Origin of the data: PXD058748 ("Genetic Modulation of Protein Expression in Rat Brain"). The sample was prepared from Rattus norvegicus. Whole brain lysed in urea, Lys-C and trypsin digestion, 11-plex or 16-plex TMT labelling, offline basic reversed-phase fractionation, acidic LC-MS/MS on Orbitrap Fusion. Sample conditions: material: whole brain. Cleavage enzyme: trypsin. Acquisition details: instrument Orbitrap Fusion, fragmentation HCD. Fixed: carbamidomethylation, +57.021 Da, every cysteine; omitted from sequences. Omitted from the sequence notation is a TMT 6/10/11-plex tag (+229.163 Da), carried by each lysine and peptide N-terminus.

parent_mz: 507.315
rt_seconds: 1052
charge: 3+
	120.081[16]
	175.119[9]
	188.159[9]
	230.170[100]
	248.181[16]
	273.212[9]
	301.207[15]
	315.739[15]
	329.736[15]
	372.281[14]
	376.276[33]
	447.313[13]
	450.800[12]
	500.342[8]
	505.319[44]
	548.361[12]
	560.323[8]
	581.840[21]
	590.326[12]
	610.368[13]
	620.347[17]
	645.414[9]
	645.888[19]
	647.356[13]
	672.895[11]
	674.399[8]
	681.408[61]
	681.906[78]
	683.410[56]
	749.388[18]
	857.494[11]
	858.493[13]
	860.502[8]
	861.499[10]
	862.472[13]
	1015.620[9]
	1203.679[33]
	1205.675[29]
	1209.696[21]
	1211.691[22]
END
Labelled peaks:
cleaved tag	230.170
a1+	273.212
b1+	301.207
b2++	329.736
y1+	376.276
b4++	450.800
y2+	505.319
y6++	610.368
y3+	620.347
y4+	749.388
y5+	862.472
b5+	1015.620
Candidate sequences:
1. AKIEDEK (0.99)
Bond coverage: 6 of 6
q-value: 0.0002
Precursor neutral mass: 1518.923 Da